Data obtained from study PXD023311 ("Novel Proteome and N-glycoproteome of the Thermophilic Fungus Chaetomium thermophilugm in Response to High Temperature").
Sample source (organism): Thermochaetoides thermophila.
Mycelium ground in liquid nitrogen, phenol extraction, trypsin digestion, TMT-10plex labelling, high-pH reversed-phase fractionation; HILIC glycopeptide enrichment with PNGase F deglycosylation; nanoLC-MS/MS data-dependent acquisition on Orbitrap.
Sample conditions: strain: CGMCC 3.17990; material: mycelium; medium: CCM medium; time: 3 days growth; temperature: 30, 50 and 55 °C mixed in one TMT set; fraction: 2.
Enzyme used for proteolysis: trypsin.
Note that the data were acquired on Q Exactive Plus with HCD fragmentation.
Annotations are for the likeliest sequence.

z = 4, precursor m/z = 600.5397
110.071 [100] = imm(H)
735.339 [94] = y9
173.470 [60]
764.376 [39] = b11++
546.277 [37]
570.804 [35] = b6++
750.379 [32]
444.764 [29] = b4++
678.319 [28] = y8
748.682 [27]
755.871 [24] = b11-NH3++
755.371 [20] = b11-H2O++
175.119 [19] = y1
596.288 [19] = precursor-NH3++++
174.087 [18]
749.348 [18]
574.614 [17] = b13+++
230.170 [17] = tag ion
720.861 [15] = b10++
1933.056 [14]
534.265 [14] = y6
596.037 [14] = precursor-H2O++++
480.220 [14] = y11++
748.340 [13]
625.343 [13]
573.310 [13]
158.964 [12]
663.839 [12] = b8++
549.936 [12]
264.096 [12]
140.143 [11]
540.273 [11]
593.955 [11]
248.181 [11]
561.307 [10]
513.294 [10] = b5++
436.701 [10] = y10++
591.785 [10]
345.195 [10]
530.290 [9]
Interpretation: [TMT6plex]-EGK[TMT6plex]DHDGEGGSHGGSGTGSGR (99%)
Modified residues: a TMT 6/10/11-plex tag on the N-terminus and a TMT 6/10/11-plex tag on K3 | Chemical formula: C89[13C]8H153N31[15N]2O38 | Calculated monoisotopic mass: 2398.1263 Da | Matched intensity: 59% | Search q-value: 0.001 | Measured neutral mass: 2398.130 Da